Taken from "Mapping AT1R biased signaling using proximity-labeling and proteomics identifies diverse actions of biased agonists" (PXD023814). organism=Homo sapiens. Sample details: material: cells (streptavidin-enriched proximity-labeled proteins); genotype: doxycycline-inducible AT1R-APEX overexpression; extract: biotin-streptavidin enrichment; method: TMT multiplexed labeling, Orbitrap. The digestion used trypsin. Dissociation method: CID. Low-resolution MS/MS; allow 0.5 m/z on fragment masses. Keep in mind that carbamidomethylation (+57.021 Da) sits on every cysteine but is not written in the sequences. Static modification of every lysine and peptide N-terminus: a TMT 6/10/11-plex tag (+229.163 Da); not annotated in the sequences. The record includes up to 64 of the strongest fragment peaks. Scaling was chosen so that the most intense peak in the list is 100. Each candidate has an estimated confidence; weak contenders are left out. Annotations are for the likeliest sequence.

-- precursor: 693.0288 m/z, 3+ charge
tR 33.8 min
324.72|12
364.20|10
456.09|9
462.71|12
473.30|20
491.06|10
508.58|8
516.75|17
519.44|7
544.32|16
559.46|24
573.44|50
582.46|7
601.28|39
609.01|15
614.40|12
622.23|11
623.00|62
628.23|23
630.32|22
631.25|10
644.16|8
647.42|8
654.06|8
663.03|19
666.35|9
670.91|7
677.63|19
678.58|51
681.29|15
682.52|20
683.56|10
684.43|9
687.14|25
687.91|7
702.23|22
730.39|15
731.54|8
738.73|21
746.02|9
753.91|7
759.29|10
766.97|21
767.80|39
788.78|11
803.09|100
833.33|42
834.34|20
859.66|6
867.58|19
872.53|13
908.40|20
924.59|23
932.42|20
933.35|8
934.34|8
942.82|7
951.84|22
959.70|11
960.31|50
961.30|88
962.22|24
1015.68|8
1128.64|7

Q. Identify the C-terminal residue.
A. It is arginine (R).

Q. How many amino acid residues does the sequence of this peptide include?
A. 16 residues in total.

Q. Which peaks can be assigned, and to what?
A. 473.30 = y4; 544.32 = y5 +A; 601.28 = y6 +G; 702.23 = y7 +T; 833.33 = y8 +M; 932.42 = y9 +V; 867.58 = y15 2+; 647.42 = b3 +NFR; 872.53 = b5 +PQ; 516.75 = b6 2+ +C; 573.44 = b7 2+ +L; 623.00 = b8 2+ +V; 767.80 = b11 2+ +MTG; 803.09 = b12 2+ +A; 908.40 = b14 2+ +PN; 630.32 = b3-NH3; 1128.64 = b7-NH3; 942.82 = b15-H2O 2+; 687.14 = p-H2O 3+; 631.25 = b3-NH3 isotope; 834.34 = y8 isotope; 933.35 = y9 isotope

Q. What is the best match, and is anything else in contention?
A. NFRPQCLVMTGAPNSR [99%]

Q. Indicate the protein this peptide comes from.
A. Solute carrier family 12 member 2 (SLC12A2, P55011), residues 786 to 801.

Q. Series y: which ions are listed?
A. y4, y5, y6, y7, y8, y9 and y15.

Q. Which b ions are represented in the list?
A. b3, b5, b6, b7, b8, b11, b12 and b14.